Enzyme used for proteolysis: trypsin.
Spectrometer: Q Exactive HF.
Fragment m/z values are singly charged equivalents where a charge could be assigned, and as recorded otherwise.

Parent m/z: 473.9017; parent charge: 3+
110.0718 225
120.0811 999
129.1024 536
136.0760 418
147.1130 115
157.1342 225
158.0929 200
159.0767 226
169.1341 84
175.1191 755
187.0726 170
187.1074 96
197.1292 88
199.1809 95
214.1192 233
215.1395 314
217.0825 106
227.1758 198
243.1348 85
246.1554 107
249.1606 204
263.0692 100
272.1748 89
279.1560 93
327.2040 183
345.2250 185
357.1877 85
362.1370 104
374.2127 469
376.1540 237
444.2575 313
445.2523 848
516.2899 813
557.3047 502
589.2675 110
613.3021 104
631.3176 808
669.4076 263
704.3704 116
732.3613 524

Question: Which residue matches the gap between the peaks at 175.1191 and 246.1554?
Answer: The gap comes to 71.0363. The residue that fits is alanine (A), residue mass 71.0371.

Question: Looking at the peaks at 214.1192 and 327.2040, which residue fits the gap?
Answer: Difference 113.0848, in line with leucine or isoleucine (L/I) (residue mass 113.0841).

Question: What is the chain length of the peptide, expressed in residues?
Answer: Number of residues: 14.

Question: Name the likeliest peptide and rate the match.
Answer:
1) GGVIM[Oxidation]DVTDAAQAR: 0.99

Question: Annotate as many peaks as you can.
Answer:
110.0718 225 ?
120.0811 999 ?
129.1024 536 ?
136.0760 418 ?
147.1130 115 ?
157.1342 225 ?
158.0929 200 y1-NH3
159.0767 226 int DA-CO
169.1341 84 ?
175.1191 755 y1
187.0726 170 int DA
187.1074 96 ?
197.1292 88 ?
199.1809 95 ?
214.1192 233 b3
215.1395 314 ?
217.0825 106 int TD
227.1758 198 ?
243.1348 85 ?
246.1554 107 y2
249.1606 204 ?
263.0692 100 int M[Oxidation]D
272.1748 89 ?
279.1560 93 ?
327.2040 183 b4
345.2250 185 ?
357.1877 85 y3-NH3
362.1370 104 int M[Oxidation]DV
374.2127 469 y3
376.1540 237 int IM[Oxidation]D
444.2575 313 ?
445.2523 848 y4
516.2899 813 y5
557.3047 502 ?
589.2675 110 b6
613.3021 104 y6-H2O
631.3176 808 y6
669.4076 263 ?
704.3704 116 ?
732.3613 524 y7

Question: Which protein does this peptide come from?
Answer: pyridoxal 5'-phosphate synthase (glutamine hydrolyzing) (BJF96_g8177, A0A2J8EZP3), residues 42 to 55.

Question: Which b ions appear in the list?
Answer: b3, b4 and b6.